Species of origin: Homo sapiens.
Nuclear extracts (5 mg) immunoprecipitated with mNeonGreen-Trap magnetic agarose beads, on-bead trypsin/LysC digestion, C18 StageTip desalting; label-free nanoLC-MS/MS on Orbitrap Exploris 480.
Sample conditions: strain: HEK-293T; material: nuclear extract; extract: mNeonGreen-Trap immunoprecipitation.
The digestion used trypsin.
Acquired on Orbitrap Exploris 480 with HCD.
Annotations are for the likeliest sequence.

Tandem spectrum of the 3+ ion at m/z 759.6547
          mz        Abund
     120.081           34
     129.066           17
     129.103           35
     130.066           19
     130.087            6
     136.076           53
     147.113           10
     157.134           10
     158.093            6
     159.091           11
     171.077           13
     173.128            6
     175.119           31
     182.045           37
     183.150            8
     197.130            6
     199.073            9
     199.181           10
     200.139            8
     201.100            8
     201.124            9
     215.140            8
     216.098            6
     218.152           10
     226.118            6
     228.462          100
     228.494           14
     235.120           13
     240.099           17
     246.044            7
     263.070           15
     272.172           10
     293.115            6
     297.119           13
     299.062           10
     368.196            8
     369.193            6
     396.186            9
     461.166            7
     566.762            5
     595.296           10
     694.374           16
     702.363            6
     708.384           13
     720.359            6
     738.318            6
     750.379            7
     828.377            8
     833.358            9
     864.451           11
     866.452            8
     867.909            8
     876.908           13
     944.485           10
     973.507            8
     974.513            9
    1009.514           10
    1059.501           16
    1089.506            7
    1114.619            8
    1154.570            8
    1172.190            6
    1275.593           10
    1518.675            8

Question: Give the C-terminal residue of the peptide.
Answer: K = lysine.

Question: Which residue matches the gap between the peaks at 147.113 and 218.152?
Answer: Between the peaks lies a gap of 71.039, matching alanine (A), for which the residue mass is 71.037.

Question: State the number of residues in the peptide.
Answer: The peptide is 19 residues long.

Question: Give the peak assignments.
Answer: 147.11 (y1 +K); 218.15 (y2 +A); 694.37 (y6); 944.49 (y8 +SY); 1059.50 (y9 +D); 1275.59 (y11 +SE); 1518.68 (y13 +GW); 828.38 (y14(2+) +H); 876.91 (y15(2+) +P); 263.07 (b2 +DM[Oxidation]); 129.10 (y1-H2O); 130.09 (y1-NH3); 200.14 (y2-H2O); 201.12 (y2-NH3); 867.91 (y15-H2O(2+)); 199.07 (b2-CH4SO); 461.17 (b4-CH4SO); 120.08 (imm F); 136.08 (imm Y); 159.09 (imm W)

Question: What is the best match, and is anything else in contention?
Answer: DM[Oxidation]FDPHGWSEDSYYEALAK
Match confidence: very high, 99%